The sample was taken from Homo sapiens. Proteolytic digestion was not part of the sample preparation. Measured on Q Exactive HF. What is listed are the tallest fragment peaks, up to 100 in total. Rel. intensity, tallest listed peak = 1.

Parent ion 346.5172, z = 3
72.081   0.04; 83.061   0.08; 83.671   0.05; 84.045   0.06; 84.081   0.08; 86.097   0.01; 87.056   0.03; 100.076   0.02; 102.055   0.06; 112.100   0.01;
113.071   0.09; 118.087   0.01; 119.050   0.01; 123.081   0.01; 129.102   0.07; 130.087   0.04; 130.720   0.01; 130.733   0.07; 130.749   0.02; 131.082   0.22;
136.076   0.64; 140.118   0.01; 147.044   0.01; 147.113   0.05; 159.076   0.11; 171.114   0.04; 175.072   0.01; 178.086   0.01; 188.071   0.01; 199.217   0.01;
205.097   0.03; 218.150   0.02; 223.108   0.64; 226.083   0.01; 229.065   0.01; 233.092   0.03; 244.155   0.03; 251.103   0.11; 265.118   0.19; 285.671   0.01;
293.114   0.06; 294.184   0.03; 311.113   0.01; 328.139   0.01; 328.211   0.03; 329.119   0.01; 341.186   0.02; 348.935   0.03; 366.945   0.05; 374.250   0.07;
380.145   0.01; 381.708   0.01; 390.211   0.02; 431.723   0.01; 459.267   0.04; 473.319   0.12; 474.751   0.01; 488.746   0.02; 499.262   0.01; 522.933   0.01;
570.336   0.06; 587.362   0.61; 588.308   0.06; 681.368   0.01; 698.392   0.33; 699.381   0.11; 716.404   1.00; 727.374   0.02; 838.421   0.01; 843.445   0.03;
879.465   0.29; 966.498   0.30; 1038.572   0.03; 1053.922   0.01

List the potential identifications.
ASYENVRAK
Certainty: firm, 99%

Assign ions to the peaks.
716.404 [y6], 223.108 [SY-CO internal], 136.076 [immonium Y], 587.362 [y5], 698.392 [y6-H2O], 966.498 [y8], 879.465 [y7], 131.082 [a2], 265.118 [YE-CO internal], 473.319 [y4], 251.103 [SY internal], 699.381 [y6-NH3], 159.076 [b2], 84.081 [immonium K-NH3], 129.102 [y1-H2O], 374.250 [y3], 293.114 [YE internal], 570.336 [y5-NH3], 102.055 [immonium E], 84.045 [immonium E-H2O], 147.113 [y1], 72.081 [immonium V], 130.087 [y1-NH3], 233.092 [SY-H2O internal], 294.184 [y5++], 87.056 [immonium N], 218.150 [y2], 431.723 [y7-NH3++], 285.671 [y5-NH3++], 380.145 [SYE internal], 474.751 [y8-H2O++], 499.262 [ENVR internal]

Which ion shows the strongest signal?
The signal at m/z 716.404 is annotated y6: the last 6 residues (ENVRAK), charge 1+.

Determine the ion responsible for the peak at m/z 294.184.
Ion y5++ is the peak at m/z 294.184: the last 5 residues (NVRAK), charge 2+.

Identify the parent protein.
Ras-related C3 botulinum toxin substrate 2 (RAC2, P15153), residues 88 to 96.

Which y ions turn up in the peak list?
y1, y2, y3, y4, y5, y6, y7 and y8.